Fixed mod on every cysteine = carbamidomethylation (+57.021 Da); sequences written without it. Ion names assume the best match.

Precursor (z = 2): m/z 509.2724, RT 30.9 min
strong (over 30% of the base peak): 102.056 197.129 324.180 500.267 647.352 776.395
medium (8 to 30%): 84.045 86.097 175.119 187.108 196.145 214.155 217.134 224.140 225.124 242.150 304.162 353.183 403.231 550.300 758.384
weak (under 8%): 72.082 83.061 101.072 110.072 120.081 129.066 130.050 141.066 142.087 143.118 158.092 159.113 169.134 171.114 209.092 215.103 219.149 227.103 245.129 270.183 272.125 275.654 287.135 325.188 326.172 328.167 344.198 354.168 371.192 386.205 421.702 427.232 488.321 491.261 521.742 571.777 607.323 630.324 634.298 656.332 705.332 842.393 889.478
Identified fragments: {"y1+ +R": 175.119, "y2+ +E": 304.162, "y3+ +V": 403.231, "y4+ +F": 550.300, "y4++": 275.654, "y5+ +P": 647.352, "y5++": 324.180, "y6+ +E": 776.395, "y7+ +L": 889.478, "b2+ +QL": 242.150, "b3+ +E": 371.192, "y1-NH3+": 158.092, "y2-NH3+": 287.135, "y3-NH3+": 386.205, "y5-NH3+": 630.324, "y6-H2O+": 758.384, "b2-H2O+": 224.140, "b2-NH3+": 225.124, "b3-H2O+": 353.183, "b3-NH3+": 354.168, "a1+": 101.072, "a2+": 214.155, "precursor-H2O++": 500.267, "int. EP-H2O": 209.092, "int. PF-CO": 217.134, "int. EP": 227.103, "int. PF": 245.129, "int. PFV": 344.198, "Imm-V": 72.082, "Imm-E-H2O": 84.045, "Imm-L/I": 86.097, "Imm-E": 102.056, "Imm-F": 120.081}
Putative peptide: QLEPFVER
Confidence in the match: 99%
Elemental formula: C46H72N12O14 | Theoretical neutral mass: 1016.5291 Da | Mass error: +1.1 ppm | Matched intensity: 79% | Bonds covered: 7 of 7 | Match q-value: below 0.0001 | Precursor neutral mass: 1016.530 Da | Order not fixed by the main ion series: none

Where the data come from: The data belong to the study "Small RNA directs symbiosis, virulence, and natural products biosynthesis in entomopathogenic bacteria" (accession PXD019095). The specimen is from Photorhabdus laumondii. Enzymatic digestion was performed using trypsin. Instrument for these spectra: Q Exactive.